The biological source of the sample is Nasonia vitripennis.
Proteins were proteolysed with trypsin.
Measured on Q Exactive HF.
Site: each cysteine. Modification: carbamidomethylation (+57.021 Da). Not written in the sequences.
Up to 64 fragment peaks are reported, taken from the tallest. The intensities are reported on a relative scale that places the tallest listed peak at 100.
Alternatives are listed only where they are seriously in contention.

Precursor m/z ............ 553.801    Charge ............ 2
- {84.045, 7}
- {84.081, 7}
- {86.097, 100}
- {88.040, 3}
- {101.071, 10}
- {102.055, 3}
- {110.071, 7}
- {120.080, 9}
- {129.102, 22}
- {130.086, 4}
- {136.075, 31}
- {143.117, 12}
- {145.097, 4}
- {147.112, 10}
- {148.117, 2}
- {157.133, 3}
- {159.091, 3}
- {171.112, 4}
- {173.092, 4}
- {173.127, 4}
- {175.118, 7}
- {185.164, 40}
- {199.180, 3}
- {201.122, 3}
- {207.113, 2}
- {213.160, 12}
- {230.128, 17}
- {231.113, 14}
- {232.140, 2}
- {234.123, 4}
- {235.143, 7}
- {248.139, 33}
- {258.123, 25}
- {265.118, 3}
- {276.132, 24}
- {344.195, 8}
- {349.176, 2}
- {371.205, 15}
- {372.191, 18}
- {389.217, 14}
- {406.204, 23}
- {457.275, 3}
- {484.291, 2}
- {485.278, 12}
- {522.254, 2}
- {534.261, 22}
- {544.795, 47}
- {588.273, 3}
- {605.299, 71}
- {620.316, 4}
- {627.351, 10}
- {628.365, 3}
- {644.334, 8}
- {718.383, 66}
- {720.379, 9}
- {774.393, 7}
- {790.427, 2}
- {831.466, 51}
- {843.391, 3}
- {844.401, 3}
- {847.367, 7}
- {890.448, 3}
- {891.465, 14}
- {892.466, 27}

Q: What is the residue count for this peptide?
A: 10 residues in total.

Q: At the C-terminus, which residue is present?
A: Arginine, i.e. R.

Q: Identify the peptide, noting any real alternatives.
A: QFIIAQGSSR
Assignment confidence: very high, 99%
Not ruled out: none

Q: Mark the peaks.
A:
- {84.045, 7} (imm. Q-NH3)
- {84.081, 7} (?)
- {86.097, 100} (imm. L/I)
- {88.040, 3} (?)
- {101.071, 10} (a1)
- {102.055, 3} (?)
- {110.071, 7} (?)
- {120.080, 9} (imm. F)
- {129.102, 22} (?)
- {130.086, 4} (?)
- {136.075, 31} (?)
- {143.117, 12} (?)
- {145.097, 4} (?)
- {147.112, 10} (?)
- {148.117, 2} (?)
- {157.133, 3} (?)
- {159.091, 3} (?)
- {171.112, 4} (?)
- {173.092, 4} (?)
- {173.127, 4} (?)
- {175.118, 7} (y1)
- {185.164, 40} (?)
- {199.180, 3} (?)
- {201.122, 3} (?)
- {207.113, 2} (?)
- {213.160, 12} (?)
- {230.128, 17} (?)
- {231.113, 14} (?)
- {232.140, 2} (?)
- {234.123, 4} (?)
- {235.143, 7} (?)
- {248.139, 33} (a2)
- {258.123, 25} (b2-H2O)
- {265.118, 3} (?)
- {276.132, 24} (b2)
- {344.195, 8} (?)
- {349.176, 2} (?)
- {371.205, 15} (b3-H2O)
- {372.191, 18} (b3-NH3)
- {389.217, 14} (b3)
- {406.204, 23} (y4)
- {457.275, 3} (?)
- {484.291, 2} (b4-H2O)
- {485.278, 12} (b4-NH3)
- {522.254, 2} (?)
- {534.261, 22} (y5)
- {544.795, 47} (precursor-H2O++)
- {588.273, 3} (y6-NH3)
- {605.299, 71} (y6)
- {620.316, 4} (?)
- {627.351, 10} (?)
- {628.365, 3} (?)
- {644.334, 8} (?)
- {718.383, 66} (y7)
- {720.379, 9} (?)
- {774.393, 7} (?)
- {790.427, 2} (?)
- {831.466, 51} (y8)
- {843.391, 3} (?)
- {844.401, 3} (?)
- {847.367, 7} (?)
- {890.448, 3} (?)
- {891.465, 14} (?)
- {892.466, 27} (?)

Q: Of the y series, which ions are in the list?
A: y1, y4, y5, y6, y7 and y8.

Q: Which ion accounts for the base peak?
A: m/z 86.097 is imm. L/I: the immonium ion of leucine or isoleucine.

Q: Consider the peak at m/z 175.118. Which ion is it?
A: m/z 175.118 is due to y1, that is, the last residue (R), charge 1+.